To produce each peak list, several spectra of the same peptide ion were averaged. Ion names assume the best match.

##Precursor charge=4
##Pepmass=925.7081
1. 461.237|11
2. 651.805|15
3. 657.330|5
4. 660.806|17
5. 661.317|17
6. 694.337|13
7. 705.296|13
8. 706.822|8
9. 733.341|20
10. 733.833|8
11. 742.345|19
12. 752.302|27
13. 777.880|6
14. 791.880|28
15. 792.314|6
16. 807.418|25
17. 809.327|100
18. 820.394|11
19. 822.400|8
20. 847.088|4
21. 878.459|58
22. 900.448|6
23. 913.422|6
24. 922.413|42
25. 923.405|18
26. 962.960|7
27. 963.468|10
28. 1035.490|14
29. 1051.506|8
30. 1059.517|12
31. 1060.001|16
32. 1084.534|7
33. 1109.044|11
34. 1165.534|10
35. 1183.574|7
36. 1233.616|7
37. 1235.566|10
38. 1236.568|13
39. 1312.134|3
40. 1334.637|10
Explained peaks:
| m/z | ion |
|---|---|
| 461.237 | y4 |
| 752.302 | y6 +C[+57.0215]M |
| 809.327 | y7 +G |
| 922.413 | y8 +I |
| 1035.490 | y9 +L |
| 1235.566 | y11 +AE |
| 1334.637 | y12 +V |
| 1059.517 | y20(2+) |
| 1109.044 | y21(2+) +V |
| 694.337 | b6 |
| 807.418 | b7 +L |
| 878.459 | b8 +A |
| 660.806 | b12(2+) |
| 742.345 | b13(2+) +Y |
| 791.880 | b14(2+) +V |
| 820.394 | b15(2+) +G |
| 1183.574 | b22(2+) |
| 792.314 | y7-NH3 |
| 651.805 | b12-H2O(2+) |
| 733.341 | b13-H2O(2+) |
| 733.833 | b13-NH3(2+) |
| 705.296 | internal-PEDTYV |
| 661.317 | b12(2+)+i |
| 923.405 | y8+i |
| 1060.001 | y20(2+)+i |
| 1236.568 | y11+i |
Peptide: ETHNLVLAPEDTYVGGQVSNLQVAELIGC[+57.0215]MATNR
Conf.: very likely
Mods: carbamidomethylation on C29; Molecular formula: C157H255N45O54S2; Cleavages seen: 14 of 33

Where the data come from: The biological material was derived from Zea mays. Fragmentation | CID.